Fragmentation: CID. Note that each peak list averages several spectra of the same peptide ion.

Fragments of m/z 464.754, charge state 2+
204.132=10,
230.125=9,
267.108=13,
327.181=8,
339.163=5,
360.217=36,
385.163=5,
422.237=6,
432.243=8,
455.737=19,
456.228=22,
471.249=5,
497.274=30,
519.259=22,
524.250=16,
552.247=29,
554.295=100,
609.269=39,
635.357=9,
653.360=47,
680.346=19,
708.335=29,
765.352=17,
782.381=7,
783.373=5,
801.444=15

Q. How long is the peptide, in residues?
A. Residue count: 9.

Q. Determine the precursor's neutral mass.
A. 927.493 Da [(m/z − 1.00728) × 2].

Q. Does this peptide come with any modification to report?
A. No.

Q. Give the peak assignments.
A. {"y2": 204.132, "y7²⁺": 327.181, "y4": 360.217, "p-H2O²⁺": 455.737, "p-NH3²⁺": 456.228, "y5": 497.274, "b5-NH3": 552.247, "y6": 554.295, "b6-NH3": 609.269, "y7": 653.360, "b7-NH3": 708.335, "b8-NH3": 765.352, "b8": 782.381, "b8+i": 783.373}

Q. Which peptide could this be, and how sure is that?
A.
* QFVGHGVGK: 0.99

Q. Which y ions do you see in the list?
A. y2, y4, y5, y6 and y7.

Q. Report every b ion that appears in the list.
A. b8.

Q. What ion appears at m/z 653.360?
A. It is y7 at m/z 653.360: the last 7 residues (VGHGVGK), charge 1+.